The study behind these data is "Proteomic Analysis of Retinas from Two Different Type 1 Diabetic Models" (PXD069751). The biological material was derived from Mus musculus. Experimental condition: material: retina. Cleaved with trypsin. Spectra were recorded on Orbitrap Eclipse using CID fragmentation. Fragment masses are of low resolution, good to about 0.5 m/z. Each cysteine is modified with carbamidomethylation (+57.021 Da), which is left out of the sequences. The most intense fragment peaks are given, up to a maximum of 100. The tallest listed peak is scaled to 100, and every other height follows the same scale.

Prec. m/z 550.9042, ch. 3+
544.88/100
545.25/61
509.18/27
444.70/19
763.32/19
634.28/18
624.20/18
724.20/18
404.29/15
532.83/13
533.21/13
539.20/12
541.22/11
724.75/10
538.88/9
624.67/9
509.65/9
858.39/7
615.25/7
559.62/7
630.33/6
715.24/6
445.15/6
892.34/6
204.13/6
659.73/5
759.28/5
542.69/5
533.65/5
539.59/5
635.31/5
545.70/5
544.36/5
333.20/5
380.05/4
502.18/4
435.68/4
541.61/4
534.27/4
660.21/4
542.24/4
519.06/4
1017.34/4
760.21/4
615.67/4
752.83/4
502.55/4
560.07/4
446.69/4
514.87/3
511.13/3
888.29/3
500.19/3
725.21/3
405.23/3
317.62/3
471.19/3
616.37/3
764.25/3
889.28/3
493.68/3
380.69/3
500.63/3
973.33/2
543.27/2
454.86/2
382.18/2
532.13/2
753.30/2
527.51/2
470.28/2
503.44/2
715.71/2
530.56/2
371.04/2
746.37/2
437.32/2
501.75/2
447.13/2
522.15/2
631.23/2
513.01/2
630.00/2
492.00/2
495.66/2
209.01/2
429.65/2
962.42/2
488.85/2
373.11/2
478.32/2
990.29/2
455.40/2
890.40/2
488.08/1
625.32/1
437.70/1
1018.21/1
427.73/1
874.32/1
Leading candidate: KEDEQEEETEAEGK (confident, 99%)
Monoisotopic mass: 1649.6904 Da | Share of listed intensity explained: 48% | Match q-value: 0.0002 | Protein: Sodium/potassium/calcium exchanger 1 (Slc24a1, Q91WD8) | Protein positions: 749-762 | Neutral mass: 1649.691 Da | Order not shown by the fragments: K1-E4, G13-K14
Ion assignments: y2 204.13, y3 333.20, y4 404.29, y5 533.21, y6 634.28, y7 763.32, y7^2+ 382.18, y8 892.34, y8^2+ 446.69, b4 502.18, b5 630.33, b6 759.28, b7 888.29, b7^2+ 444.70, b8 1017.34, b8^2+ 509.18, b10^2+ 624.20, b11^2+ 659.73, b12^2+ 724.20, precursor-H2O^3+ 544.88, y4 isotope 405.23, b5 isotope 631.23, y6 isotope 635.31, y7 isotope 764.25, b8 isotope 1018.21